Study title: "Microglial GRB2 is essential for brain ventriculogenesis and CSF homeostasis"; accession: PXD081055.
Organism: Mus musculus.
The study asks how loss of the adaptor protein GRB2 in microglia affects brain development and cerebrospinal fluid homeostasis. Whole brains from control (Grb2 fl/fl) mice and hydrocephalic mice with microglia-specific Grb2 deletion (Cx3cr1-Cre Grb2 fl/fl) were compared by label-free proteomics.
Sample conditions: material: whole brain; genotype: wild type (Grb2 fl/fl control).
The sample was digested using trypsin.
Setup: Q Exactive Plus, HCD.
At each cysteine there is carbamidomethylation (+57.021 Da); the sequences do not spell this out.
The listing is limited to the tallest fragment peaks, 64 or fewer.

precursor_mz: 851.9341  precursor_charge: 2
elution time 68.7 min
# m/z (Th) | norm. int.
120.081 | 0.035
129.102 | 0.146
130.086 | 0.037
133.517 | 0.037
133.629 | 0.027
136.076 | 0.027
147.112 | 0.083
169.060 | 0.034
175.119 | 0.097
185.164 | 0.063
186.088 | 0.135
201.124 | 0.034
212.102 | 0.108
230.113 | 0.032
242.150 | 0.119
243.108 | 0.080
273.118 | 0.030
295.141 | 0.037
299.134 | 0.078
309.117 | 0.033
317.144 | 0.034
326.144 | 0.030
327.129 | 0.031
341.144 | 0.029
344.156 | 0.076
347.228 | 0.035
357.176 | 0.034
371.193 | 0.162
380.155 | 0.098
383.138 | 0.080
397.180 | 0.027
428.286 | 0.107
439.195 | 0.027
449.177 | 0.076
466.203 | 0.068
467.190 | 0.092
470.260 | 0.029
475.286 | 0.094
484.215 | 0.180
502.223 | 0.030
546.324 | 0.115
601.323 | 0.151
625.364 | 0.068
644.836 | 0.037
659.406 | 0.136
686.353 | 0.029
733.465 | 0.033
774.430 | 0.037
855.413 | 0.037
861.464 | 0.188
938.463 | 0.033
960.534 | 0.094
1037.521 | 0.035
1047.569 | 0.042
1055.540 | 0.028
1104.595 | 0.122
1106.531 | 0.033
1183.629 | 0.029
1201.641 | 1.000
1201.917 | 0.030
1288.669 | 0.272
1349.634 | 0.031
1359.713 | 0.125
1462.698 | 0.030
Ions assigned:
129.102 y(1)-H2O
130.086 y(1)-NH3
147.112 y(1)
169.060 b(2)-NH3
186.088 b(2)
201.124 int. TV
212.102 int. QT-H2O
230.113 int. QT
243.108 b(3)
317.144 int. GTAS
326.144 b(4)-H2O
327.129 b(4)-NH3
344.156 b(4)
347.228 y(3)
357.176 int. TASP
397.180 b(5)-H2O
475.286 y(4)
484.215 b(6)-H2O
502.223 b(6)
546.324 y(5)
601.323 y(12)++
644.836 y(13)++
659.406 y(6)
774.430 y(7)
861.464 y(8)
960.534 y(9)
1047.569 y(10)
1104.595 y(11)
1183.629 y(12)-H2O
1201.641 y(12)
1288.669 y(13)
1359.713 y(14)
Peptide candidates:
1) GQGTASPGSVSDLAQTVK (firm)
Mass error: +0.2 ppm
Backbone bonds with an ion: 15 of 17
Organism: Mus musculus
Order taken from the database: G1-Q2, T16-V17